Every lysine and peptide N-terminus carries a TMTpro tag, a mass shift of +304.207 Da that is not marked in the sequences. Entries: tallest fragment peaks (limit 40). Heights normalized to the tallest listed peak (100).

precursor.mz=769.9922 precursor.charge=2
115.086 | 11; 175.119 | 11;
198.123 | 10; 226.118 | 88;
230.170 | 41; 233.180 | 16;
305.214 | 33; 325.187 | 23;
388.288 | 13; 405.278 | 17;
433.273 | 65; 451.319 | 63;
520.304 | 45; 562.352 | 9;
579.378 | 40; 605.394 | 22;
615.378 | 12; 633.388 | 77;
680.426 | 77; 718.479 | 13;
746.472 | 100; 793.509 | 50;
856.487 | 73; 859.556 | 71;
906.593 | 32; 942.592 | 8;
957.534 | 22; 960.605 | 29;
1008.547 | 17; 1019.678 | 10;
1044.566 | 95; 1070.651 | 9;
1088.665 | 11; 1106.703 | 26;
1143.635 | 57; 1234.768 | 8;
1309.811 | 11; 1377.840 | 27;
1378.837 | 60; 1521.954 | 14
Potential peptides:
1) QSLLLTQK | 99%
Elemental formula: C57[13C]14H125N13[15N]4O19 | Monoisotopic mass: 1537.9689 Da | Precursor error: +0.6 ppm | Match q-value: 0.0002
Peak assignments:
  305.21 tag ion
  405.28 a1
  433.27 b1
  451.32 y1
  520.30 b2
  562.35 y2-NH3
  579.38 y2
  605.39 a3
  615.38 b3-H2O
  633.39 b3
  680.43 y3
  718.48 a4
  746.47 b4
  793.51 y4
  859.56 b5
  906.59 y5
  942.59 b6-H2O
  960.61 b6
  1019.68 y6
  1070.65 b7-H2O
  1088.67 b7
  1106.70 y7

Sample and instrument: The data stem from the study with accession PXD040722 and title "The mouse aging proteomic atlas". The analysed material came from Mus musculus. Sample details: strain: C57BL/6J; genotype: wild type; mixed in run: ages 6, 15, 24 and 30 months. Proteins were cut into peptides with trypsin. Acquisition instrument: Orbitrap Fusion Lumos.